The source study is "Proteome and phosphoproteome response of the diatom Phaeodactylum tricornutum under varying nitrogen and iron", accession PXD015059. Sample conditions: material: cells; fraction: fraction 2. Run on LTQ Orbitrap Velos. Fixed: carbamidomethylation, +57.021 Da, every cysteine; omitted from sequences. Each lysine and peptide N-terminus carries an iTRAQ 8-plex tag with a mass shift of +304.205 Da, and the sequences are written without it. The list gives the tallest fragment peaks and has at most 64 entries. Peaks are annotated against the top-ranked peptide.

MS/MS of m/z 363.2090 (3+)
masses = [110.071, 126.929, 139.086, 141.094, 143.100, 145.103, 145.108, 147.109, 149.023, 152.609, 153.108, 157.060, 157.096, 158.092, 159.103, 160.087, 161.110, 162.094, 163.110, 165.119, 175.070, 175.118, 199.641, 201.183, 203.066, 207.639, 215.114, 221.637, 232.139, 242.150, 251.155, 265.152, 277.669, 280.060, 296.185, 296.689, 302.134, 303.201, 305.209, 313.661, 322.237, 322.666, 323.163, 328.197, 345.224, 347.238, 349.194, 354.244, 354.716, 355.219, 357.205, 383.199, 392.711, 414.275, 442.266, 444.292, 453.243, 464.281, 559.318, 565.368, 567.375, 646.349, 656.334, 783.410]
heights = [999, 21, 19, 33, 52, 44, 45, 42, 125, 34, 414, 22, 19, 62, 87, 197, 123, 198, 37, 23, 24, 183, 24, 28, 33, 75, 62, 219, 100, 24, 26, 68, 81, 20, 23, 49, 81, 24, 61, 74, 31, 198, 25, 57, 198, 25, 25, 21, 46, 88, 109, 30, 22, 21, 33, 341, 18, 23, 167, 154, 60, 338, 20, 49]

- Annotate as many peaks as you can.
  imm. H 110.071
y1-NH3 158.092
internal-SD-CO 175.070
y1 175.118
internal-SD 203.066
y2-NH3 215.114
b1(2+) 221.637
y2 232.139
b2(2+) 265.152
internal-SDV 302.134
whole tag 305.209
b3-H2O(2+) 313.661
b3(2+) 322.666
b3(2+) isotope 323.163
y3-NH3 328.197
y3 345.224
prec-H2O(3+) 357.205
a1 414.275
b1 442.266
y4 444.292
y5 559.318
y6 646.349

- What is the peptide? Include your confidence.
  HSDVLGR
Chance of being right: 0.99
Other possibilities: nothing close

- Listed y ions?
  y1, y2, y3, y4, y5 and y6.